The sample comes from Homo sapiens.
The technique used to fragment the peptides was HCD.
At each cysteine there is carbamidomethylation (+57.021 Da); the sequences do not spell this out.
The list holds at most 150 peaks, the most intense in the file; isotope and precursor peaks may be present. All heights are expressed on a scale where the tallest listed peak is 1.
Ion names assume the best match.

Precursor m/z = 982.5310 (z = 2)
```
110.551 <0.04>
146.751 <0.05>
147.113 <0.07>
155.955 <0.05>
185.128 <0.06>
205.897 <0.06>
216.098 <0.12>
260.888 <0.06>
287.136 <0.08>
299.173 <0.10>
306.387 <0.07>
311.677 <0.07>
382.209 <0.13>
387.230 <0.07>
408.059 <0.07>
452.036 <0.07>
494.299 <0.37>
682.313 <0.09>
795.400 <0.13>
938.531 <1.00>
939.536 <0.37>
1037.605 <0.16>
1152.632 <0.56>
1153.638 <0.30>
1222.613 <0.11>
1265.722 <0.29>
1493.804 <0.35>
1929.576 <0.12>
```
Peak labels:
y1	147.113
b2	185.128
internal NT	216.098
internal NTA	287.136
b3	299.173
b4-H2O	382.209
y4	494.299
b7-NH3	682.313
b8-NH3	795.400
y8	938.531
y8 isotope	939.536
y9	1037.605
y10	1152.632
y10 isotope	1153.638
y11	1265.722
y13	1493.804
First choice: ALNTANNLDVPTFVSFLK 0.99
Precursor mass error: +3.0 ppm
Bond coverage: 9 of 17
From protein: GRB10-interacting GYF protein 2 (GIGYF2, Q6Y7W6)
Residues: 1145-1162
Precursor neutral mass: 1963.047 Da
Residues the ladder does not order: A1-L2, T4-A5, P11-V14, S15-L17